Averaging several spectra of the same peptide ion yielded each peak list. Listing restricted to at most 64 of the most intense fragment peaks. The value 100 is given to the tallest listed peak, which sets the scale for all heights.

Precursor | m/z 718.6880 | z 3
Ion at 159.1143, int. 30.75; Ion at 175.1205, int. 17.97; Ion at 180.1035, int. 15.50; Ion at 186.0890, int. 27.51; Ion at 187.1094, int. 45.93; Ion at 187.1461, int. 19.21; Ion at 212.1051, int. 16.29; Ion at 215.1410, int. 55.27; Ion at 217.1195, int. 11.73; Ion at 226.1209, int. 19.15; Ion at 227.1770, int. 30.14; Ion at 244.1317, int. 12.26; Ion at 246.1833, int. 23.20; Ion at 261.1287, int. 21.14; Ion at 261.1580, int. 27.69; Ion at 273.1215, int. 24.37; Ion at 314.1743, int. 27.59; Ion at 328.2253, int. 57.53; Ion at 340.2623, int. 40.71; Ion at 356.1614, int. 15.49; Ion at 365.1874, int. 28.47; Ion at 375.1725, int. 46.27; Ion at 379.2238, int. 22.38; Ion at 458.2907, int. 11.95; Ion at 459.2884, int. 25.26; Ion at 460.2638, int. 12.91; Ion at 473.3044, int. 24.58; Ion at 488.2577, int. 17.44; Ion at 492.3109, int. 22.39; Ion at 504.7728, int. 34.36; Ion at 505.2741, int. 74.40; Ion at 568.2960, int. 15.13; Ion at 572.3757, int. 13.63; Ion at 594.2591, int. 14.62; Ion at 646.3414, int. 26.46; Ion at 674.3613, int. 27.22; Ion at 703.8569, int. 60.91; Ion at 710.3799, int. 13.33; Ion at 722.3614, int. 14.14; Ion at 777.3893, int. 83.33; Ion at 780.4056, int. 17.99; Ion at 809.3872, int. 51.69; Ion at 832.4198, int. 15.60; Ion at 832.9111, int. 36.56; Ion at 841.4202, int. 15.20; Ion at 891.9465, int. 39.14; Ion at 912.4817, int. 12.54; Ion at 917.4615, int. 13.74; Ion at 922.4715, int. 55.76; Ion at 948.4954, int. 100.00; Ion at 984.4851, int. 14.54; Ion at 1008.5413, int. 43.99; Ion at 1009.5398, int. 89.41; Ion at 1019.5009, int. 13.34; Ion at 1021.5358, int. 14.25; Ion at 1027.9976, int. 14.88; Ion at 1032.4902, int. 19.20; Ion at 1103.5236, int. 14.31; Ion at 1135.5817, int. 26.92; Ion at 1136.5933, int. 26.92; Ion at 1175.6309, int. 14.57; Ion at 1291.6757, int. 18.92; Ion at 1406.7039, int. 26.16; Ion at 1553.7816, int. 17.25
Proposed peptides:
1) VSGQTQFN(+0.98)GVNVLSKNDSMK (prob. 0.99)
PTMs: deamidation on N8
Theoretical neutral mass: 2153.0423 Da
Explained intensity: 42%
Cleavages seen: 15 of 19
Fragment ions: 159.1143: a2, 187.1094: b2, 226.1209: b3-H2O, 244.1317: b3, 261.1287: y2-NH3, 273.1215: internal SGQ, 365.1874: y3, 568.2960: y10++, 594.2591: y5, 646.3414: y12++, 703.8569: y13++, 722.3614: y6, 777.3893: y14++, 809.3872: y7, 832.4198: y15-H2O++, 832.9111: y15-NH3++, 841.4202: y15++, 891.9465: y16++, 922.4715: y8, 984.4851: y18++, 1021.5358: y9, 1027.9976: y19++, 1135.5817: y10, 1136.5933: y10 isotope, 1291.6757: y12, 1406.7039: y13, 1553.7816: y14

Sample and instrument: The sample is from Escherichia coli. Fragmentation method: HCD.